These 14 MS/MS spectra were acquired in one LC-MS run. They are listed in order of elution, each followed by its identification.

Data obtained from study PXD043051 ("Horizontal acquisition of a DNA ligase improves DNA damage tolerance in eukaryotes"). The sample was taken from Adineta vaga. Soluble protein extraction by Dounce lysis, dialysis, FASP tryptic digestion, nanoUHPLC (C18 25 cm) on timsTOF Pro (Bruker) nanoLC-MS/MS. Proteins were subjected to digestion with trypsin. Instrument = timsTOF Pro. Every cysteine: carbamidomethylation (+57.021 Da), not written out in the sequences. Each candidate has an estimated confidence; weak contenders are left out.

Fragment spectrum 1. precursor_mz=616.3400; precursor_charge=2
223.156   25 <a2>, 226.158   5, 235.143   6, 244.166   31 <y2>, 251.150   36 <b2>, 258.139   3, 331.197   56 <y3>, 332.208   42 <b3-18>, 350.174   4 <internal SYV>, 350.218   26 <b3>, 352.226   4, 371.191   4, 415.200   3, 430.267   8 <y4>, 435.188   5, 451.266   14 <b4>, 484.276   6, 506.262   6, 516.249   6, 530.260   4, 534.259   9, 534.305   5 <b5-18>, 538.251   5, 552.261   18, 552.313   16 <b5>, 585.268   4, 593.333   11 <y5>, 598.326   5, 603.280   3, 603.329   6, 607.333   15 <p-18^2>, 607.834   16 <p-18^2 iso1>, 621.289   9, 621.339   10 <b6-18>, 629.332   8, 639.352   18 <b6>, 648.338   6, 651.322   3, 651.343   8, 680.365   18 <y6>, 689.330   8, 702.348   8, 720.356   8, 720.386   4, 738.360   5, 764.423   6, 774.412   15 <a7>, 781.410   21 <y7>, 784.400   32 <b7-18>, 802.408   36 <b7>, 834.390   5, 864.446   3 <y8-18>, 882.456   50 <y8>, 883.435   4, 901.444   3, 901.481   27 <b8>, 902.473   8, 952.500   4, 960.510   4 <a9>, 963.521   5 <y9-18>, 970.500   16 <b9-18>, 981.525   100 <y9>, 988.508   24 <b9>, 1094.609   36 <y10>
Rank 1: HLVTTSYVSPK (confidence 99%)
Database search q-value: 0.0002

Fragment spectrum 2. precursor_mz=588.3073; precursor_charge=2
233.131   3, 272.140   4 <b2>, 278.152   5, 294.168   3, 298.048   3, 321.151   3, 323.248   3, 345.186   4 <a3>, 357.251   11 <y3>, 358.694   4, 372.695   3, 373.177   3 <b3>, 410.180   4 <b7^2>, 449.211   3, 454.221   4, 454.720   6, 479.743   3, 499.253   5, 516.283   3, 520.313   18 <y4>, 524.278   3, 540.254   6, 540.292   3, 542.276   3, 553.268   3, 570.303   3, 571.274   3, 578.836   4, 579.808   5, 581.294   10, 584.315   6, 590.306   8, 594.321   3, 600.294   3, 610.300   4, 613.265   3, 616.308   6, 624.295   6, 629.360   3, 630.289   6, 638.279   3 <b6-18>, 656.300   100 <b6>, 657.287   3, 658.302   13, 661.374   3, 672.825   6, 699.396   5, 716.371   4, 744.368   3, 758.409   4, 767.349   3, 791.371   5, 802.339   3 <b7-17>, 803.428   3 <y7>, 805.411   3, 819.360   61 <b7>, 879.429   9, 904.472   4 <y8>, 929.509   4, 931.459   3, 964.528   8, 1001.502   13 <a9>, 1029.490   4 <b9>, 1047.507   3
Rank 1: DRTPADYPLK (confidence 98%)
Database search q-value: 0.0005

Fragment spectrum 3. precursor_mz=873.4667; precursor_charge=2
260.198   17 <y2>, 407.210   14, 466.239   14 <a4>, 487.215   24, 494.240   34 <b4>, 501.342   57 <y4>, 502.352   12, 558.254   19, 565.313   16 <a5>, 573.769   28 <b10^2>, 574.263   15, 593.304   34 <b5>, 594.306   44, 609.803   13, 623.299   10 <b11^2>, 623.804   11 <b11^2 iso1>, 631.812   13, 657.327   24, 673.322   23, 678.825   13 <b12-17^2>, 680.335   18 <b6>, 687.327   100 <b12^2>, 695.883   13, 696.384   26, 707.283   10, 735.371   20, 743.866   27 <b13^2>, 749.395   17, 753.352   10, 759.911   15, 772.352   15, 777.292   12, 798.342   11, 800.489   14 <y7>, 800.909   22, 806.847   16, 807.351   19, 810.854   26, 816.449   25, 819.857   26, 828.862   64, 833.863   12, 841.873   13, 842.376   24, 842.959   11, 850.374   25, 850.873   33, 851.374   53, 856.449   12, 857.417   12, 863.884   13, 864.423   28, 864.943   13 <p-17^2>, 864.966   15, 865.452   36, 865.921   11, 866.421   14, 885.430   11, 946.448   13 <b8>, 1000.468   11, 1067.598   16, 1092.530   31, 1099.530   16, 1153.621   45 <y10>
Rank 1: DLQHVSHEEAVQILK (confidence 99%)
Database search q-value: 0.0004

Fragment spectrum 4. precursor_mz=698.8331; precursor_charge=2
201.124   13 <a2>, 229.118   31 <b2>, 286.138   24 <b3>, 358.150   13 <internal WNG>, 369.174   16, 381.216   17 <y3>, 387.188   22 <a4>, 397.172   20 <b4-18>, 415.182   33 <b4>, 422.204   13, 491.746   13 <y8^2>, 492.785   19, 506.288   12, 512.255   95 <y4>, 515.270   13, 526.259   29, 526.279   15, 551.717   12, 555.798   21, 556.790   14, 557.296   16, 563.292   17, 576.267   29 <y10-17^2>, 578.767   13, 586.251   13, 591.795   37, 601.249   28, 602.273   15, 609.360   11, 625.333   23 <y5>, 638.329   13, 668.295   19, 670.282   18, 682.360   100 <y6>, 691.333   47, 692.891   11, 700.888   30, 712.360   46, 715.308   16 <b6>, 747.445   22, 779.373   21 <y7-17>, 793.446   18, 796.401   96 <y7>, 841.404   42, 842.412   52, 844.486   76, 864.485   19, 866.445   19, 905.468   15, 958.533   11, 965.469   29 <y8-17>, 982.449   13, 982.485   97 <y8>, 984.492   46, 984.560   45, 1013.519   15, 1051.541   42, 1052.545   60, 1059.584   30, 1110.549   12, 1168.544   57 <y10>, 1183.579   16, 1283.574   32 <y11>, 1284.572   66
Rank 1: IDGEWNGIMYAK (confidence 99%)
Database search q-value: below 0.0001

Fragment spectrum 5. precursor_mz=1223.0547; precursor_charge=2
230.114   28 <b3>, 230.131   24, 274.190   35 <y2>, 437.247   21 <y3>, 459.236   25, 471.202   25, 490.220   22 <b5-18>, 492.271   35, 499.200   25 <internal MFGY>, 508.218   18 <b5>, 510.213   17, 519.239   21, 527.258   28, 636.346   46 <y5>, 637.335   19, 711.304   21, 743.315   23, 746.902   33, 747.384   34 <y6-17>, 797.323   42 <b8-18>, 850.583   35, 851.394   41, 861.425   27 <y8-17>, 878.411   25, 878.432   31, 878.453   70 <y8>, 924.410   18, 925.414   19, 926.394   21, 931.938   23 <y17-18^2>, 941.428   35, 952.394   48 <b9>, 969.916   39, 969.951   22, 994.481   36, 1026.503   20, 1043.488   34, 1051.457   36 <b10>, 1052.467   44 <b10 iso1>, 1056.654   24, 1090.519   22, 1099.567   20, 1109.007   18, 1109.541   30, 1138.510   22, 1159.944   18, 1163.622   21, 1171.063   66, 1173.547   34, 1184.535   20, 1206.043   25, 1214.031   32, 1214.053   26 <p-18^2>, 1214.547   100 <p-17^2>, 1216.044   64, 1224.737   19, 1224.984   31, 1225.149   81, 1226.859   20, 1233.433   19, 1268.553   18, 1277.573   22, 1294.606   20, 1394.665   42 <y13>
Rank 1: TAGMFGYSHVTGGWDGGQAQYVR (confidence 90%)
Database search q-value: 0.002

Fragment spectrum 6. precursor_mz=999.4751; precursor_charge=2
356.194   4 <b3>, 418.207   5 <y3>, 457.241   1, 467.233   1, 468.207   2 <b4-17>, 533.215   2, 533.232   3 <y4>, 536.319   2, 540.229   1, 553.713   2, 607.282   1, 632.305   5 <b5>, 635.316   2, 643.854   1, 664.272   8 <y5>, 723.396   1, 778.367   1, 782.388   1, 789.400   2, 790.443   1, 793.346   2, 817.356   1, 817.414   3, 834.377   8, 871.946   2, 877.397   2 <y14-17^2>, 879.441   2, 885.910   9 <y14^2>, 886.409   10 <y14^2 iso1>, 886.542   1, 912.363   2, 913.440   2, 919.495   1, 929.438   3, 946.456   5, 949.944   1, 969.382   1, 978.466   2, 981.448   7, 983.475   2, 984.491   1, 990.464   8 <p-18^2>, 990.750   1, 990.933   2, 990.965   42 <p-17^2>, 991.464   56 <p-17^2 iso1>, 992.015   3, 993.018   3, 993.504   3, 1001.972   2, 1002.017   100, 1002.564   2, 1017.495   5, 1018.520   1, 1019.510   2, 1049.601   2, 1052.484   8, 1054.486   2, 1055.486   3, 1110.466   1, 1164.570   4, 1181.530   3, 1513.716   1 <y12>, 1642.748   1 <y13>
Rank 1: QVQEFKEAFNLMDQDR (confidence 90%)
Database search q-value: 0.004

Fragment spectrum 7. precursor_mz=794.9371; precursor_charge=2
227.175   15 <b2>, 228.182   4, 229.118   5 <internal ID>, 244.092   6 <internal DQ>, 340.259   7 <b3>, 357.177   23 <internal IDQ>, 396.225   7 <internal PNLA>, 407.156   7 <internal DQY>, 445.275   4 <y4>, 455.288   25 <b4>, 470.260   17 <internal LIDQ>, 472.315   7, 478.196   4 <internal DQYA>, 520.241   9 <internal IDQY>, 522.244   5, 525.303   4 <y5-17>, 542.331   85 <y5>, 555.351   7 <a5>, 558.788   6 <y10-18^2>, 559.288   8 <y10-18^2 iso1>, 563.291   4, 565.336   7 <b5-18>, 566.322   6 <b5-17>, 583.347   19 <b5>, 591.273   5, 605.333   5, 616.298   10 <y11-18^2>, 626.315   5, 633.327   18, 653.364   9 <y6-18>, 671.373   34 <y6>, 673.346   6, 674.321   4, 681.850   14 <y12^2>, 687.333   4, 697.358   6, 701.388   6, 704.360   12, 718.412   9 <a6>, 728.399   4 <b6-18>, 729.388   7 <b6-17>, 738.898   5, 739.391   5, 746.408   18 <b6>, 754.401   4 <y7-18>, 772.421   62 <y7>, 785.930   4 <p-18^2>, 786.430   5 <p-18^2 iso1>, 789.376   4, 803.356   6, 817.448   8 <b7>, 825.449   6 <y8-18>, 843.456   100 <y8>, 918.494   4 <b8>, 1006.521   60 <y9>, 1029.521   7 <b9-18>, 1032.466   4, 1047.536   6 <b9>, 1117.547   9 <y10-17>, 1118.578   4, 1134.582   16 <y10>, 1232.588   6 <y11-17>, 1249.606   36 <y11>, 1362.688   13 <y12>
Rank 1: LLIDQYATEPNLAK (confidence 99%)
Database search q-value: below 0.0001

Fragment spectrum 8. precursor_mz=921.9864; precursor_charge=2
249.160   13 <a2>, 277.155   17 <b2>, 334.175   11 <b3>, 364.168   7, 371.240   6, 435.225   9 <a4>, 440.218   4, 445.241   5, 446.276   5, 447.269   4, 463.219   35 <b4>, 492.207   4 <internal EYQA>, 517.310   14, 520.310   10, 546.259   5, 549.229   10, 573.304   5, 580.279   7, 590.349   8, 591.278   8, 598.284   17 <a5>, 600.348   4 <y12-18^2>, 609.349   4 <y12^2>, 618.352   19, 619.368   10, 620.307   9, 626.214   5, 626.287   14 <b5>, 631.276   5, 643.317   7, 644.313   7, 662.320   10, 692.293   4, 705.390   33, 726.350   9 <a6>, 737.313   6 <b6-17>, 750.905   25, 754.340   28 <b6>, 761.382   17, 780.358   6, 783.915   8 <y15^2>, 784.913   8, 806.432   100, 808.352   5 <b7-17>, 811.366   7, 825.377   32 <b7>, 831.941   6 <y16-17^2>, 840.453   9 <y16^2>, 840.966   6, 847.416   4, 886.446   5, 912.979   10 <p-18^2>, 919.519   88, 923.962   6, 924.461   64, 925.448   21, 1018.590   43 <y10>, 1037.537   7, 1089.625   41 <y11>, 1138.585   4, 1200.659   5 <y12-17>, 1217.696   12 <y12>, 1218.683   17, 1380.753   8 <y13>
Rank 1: YLGEYQAIITSTAGSIR (confidence 85%)
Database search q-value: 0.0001

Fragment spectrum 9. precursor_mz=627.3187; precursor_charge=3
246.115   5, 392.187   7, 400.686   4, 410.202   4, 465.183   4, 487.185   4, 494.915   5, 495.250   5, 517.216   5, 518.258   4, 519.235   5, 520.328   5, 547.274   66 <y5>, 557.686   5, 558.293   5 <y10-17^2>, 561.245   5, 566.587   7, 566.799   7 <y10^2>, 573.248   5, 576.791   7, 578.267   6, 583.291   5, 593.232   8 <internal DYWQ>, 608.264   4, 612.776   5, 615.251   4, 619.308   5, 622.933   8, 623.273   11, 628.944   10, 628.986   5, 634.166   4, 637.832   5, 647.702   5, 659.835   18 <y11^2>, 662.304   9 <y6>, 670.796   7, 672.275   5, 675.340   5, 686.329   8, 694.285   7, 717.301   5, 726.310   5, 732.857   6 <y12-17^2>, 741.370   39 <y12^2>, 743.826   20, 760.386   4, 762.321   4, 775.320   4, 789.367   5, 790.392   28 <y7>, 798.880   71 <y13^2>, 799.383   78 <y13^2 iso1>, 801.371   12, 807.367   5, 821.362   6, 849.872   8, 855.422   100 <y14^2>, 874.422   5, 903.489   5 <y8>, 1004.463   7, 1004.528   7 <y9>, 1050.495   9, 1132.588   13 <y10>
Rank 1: GIIDYWQTIKDPTSDK (confidence 99%)
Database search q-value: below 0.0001

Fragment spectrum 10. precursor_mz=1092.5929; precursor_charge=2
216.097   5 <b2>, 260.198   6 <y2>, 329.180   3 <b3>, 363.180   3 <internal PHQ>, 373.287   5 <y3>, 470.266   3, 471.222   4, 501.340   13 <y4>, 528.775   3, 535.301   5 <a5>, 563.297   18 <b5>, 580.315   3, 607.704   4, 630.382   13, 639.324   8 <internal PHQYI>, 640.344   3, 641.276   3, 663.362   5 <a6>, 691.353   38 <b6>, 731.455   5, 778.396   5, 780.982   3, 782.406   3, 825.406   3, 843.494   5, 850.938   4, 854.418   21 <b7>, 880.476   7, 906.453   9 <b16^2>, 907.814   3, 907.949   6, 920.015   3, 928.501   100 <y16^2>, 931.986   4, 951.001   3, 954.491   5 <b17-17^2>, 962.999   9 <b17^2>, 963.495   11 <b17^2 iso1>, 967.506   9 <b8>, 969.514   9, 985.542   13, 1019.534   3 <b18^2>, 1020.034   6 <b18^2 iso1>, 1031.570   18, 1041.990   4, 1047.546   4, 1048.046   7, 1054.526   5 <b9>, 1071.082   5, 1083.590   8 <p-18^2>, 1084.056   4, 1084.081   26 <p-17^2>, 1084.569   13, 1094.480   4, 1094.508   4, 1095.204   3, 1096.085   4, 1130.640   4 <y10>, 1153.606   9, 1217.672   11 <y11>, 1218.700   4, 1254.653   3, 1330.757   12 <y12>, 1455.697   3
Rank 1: TNIPHQYISITSNVDQILK (confidence 99%)
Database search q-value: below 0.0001

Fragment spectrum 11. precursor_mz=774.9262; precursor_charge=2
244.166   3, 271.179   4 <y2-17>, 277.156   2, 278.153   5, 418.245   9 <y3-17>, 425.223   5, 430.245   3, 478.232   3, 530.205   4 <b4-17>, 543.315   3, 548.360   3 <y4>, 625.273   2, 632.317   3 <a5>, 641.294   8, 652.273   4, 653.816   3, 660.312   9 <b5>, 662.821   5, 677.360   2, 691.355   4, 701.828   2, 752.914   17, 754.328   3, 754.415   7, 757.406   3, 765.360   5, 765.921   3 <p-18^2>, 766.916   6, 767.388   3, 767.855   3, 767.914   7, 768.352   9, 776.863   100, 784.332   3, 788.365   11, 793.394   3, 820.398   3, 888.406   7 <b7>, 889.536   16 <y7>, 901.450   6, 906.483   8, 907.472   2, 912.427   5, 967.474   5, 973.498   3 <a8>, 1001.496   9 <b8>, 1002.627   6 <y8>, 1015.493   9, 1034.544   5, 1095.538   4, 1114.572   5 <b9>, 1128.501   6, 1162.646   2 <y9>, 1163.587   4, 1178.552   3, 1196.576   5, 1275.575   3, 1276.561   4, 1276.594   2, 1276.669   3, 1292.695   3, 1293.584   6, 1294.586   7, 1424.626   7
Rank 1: TRECLPMIIFLR (confidence 99%)
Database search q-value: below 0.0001

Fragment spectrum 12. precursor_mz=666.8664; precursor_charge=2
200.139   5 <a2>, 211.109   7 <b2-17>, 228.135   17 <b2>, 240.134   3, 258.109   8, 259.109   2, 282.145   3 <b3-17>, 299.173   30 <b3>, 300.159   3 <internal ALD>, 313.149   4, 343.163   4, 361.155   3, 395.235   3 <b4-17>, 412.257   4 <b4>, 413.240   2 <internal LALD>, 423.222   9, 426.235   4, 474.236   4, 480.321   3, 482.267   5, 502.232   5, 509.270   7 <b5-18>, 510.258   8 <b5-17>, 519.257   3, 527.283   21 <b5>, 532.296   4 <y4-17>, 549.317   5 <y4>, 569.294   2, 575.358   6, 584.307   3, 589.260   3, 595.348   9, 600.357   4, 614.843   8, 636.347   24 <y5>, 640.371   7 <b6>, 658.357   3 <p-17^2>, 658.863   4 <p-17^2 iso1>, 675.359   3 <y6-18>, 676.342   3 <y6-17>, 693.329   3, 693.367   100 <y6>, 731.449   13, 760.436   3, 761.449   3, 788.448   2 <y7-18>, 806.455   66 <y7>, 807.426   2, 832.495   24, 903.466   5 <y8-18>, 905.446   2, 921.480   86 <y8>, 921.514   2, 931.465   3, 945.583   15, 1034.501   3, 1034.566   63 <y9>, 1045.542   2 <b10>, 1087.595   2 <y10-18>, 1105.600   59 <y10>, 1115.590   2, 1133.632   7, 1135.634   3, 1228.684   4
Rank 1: NLALDLGSFNIR (confidence 99%)
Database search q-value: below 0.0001

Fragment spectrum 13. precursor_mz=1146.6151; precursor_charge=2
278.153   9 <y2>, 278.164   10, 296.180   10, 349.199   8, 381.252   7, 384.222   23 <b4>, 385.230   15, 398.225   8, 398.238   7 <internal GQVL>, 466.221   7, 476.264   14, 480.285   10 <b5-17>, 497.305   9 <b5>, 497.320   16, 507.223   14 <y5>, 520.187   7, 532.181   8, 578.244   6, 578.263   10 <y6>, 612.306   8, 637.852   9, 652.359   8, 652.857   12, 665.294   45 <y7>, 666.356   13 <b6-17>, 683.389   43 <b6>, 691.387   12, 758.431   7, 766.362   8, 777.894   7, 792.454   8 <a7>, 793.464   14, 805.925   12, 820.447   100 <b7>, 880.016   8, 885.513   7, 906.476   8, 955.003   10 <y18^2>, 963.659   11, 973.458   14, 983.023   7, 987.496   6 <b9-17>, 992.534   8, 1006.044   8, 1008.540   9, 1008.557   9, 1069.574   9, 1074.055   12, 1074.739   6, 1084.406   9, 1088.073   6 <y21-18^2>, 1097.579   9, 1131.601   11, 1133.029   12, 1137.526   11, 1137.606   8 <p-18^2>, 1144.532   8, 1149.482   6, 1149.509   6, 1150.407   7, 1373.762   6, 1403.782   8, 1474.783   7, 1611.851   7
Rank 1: VGQVLWHPSALNVLLSAGGDMK (confidence 90%)
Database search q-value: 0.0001 | From protein: Coronin (EDS130_LOCUS2457, A0A816AEH0)

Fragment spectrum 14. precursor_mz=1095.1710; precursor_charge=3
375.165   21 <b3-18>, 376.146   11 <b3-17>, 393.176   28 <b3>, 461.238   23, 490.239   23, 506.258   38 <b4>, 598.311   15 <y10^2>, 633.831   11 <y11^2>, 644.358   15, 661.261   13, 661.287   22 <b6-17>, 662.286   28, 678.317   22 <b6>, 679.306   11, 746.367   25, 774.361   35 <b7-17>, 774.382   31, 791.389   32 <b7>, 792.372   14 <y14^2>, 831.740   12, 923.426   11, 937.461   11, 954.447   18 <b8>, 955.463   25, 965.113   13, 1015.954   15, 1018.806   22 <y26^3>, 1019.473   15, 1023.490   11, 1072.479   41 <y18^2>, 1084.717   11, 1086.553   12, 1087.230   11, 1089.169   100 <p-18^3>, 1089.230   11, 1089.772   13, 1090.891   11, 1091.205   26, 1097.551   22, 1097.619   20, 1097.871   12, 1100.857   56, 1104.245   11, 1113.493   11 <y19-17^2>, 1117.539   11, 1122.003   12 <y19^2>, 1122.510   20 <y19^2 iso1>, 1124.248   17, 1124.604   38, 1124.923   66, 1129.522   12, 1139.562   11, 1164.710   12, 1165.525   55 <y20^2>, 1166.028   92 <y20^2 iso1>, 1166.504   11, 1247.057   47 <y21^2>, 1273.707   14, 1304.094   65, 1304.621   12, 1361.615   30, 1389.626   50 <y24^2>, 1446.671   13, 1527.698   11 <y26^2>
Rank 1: QTYLGDLYSVNWMEDSDAEDISKESLFK (confidence 90%)
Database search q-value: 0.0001 | From protein: Hemoglobinase (EDS130_LOCUS20008, A0A815B213)